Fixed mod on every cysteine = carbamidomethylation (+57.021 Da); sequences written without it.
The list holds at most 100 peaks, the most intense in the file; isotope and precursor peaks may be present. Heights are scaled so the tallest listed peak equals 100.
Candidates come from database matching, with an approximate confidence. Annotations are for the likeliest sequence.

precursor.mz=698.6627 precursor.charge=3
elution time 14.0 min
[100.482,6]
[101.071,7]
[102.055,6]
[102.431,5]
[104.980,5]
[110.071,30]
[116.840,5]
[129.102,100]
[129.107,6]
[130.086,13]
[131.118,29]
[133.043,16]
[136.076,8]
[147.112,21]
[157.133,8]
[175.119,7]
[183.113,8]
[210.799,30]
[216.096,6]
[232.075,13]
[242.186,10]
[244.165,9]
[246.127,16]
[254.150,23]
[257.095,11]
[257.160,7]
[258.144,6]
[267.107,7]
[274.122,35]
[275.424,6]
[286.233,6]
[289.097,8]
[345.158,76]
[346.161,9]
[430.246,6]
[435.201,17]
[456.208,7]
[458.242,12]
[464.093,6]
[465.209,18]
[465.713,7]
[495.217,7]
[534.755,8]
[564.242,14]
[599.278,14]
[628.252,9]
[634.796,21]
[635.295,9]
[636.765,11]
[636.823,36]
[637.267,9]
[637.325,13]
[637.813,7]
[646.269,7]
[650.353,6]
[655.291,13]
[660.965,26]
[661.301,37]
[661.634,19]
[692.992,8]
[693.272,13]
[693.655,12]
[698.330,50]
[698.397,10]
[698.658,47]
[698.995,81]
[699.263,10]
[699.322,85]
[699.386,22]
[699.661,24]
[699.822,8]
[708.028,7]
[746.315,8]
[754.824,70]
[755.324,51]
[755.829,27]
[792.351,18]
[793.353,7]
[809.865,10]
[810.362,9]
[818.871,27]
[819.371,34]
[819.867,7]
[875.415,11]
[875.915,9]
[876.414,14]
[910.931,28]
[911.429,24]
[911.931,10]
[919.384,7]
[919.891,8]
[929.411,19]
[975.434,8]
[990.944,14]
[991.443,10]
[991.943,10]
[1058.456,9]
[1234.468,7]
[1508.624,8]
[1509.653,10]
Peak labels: 147.112 = y1 +K; 435.201 = y3 +CQ; 564.242 = y4 +E; 792.351 = y6 +VE; 929.411 = y7 +H; 465.209 = y7++; 1058.456 = y8 +E; 754.824 = y12++; 818.871 = y13++ +K; 875.415 = y14++ +L; 910.931 = y15++ +A; 990.944 = y16++ +C; 660.965 = y16+++; 274.122 = b2 +IC; 345.158 = b3 +A; 458.242 = b4 +L; 129.102 = y1-H2O; 130.086 = y1-NH3; 257.160 = y2-H2O; 258.144 = y2-NH3; 456.208 = y7-H2O++; 746.315 = y12-NH3++; 809.865 = y13-H2O++; 246.127 = a2; 430.246 = a4; 692.992 = parent-NH3+++; 698.658 = parent+++; 232.075 = CA internal; 242.186 = LK internal; 267.107 = EH internal; 289.097 = CQ internal; 495.217 = EHVE internal; 101.071 = imm Q; 102.055 = imm E; 110.071 = imm H; 133.043 = imm C(cam); 346.161 = b3 13C; 465.713 = y7++ 13C; 661.301 = y16+++ 13C; 661.634 = y16+++ 13C2; 698.995 = parent+++ 13C; 755.324 = y12++ 13C; 755.829 = y12++ 13C2; 793.353 = y6 13C; 810.362 = y13-H2O++ 13C; 819.371 = y13++ 13C; 819.867 = y13++ 13C2; 875.915 = y14++ 13C; 876.414 = y14++ 13C2; 911.429 = y15++ 13C; 911.931 = y15++ 13C2; 991.443 = y16++ 13C; 991.943 = y16++ 13C2
Proposed peptide: ICALKPSEHEHVEECQK (0.99)
Error: -0.4 ppm
Matched intensity: 64%
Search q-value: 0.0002
Neutral mass: 2092.966 Da
Order taken from the database: P6-H9, V12-E13, C15-Q16

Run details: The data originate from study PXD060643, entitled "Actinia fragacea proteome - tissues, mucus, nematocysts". The material is from Actinia fragacea. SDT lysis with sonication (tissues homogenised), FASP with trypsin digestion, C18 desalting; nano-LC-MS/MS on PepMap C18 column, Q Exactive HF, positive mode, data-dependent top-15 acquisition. Recorded for this sample: extract: SDT buffer protein extract, trypsin digest. For digestion, trypsin was used. The mass spectrometer used for acquisition was Q Exactive HF.